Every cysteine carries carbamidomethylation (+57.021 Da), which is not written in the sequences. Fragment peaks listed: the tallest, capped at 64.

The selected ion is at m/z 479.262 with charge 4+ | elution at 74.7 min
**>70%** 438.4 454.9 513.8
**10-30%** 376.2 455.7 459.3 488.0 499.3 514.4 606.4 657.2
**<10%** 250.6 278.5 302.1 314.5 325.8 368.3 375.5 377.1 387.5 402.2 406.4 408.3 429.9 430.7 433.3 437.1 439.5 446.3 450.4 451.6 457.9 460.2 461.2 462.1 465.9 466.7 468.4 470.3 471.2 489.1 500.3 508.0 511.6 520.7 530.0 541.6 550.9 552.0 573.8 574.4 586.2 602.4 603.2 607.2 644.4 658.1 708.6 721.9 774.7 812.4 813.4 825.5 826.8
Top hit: PPT[Phospho]PEPLKVTFKPQVR (confidence 0.99)
Theoretical neutral mass: 1913.0176 Da; Matched intensity: 65%; Source protein: Caveolae-associated protein 4 (Cavin4, A2AMM0); Residues: 332-347; Organism: Mus musculus; Neutral mass: 1913.019 Da; Stretches of unproven order: P2-T3, P4-E5, P6-L7, V9-K12, Q14-R16
Peak assignments: 402.2: y3; 499.3: y4; 488.0: y8^2+; 552.0: y9^2+; 657.2: y11^2+; 513.8: y13^3+; 606.4: y15^3+; 376.2: b3; 602.4: b5; 812.4: b7; 708.6: b12^2+; 438.4: y11^3+ or y7^2+; 471.2: b9-H3PO4^2+ or b8^2+; 454.9: parent-H3PO4^4+; 377.1: b3 isotope; 500.3: y4 isotope; 603.2: b5 isotope; 813.4: b7 isotope

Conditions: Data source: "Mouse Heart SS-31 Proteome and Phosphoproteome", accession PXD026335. Species sampled: Mus musculus. The sample: material: heart; extract: phosphopeptide enrichment (Fe-IMAC); method: LTQ Orbitrap Velos, CID ion trap MS/MS. The digestion used trypsin. Which fragmentation method? CID. The fragment scans are low resolution (about ±0.5 m/z).